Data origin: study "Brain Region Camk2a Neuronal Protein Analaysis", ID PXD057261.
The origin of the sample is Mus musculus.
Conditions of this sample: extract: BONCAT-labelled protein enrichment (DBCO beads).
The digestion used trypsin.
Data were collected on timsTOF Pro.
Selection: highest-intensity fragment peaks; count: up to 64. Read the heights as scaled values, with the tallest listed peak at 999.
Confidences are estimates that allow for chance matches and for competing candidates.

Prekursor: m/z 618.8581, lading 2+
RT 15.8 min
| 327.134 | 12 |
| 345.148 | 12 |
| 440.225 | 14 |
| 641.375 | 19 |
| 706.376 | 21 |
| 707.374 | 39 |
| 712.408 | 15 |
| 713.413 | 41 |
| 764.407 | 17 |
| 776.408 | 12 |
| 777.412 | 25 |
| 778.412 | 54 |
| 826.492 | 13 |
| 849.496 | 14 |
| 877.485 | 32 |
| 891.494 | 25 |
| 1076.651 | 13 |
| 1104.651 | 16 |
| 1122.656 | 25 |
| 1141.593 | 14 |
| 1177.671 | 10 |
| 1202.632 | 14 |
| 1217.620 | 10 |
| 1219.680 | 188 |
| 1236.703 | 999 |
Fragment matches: b9 (1104.651), b6-NH3 (764.407), b7-NH3 (877.485), a9 (1076.651), precursor (1236.703)
ID: REERPLIPLN (60%) / anything else (40%)